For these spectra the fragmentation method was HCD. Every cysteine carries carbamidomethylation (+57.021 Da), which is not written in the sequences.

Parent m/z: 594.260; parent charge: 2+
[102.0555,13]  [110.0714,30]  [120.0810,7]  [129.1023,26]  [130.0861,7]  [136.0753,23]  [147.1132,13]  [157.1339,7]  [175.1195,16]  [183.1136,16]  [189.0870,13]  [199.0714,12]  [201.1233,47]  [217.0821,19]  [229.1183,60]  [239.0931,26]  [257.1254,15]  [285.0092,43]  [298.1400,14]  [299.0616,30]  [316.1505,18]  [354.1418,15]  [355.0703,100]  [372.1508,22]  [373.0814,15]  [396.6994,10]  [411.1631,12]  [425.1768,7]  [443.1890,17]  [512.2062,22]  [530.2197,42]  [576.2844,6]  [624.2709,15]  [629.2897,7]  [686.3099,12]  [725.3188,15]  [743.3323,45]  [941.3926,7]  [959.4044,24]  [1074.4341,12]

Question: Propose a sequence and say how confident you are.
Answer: IDSEGGVSAN(deam)HT (very high, 99%)

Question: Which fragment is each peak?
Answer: 102.0555 is y1-H2O; 110.0714 is imm(H); 189.0870 is internal SE-CO; 199.0714 is internal SE-H2O; 201.1233 is a2; 217.0821 is internal SE; 229.1183 is b2; 257.1254 is y2; 298.1400 is b3-H2O; 316.1505 is b3; 354.1418 is y3-H2O; 372.1508 is y3; 411.1631 is internal SAN(deam)H; 425.1768 is y4-H2O; 443.1890 is y4; 512.2062 is y5-H2O; 530.2197 is y5; 629.2897 is y6; 686.3099 is y7; 725.3188 is y8-H2O; 743.3323 is y8; 941.3926 is y10-H2O; 959.4044 is y10; 1074.4341 is y11

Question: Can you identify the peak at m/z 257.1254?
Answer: That's y2 at m/z 257.1254, in other words the last 2 residues (HT), charge 1+.

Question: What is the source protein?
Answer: Peroxisomal multifunctional enzyme type 2 (HSD17B4, P51659), residues 302 to 313.

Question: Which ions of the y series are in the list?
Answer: y2, y3, y4, y5, y6, y7, y8, y10 and y11.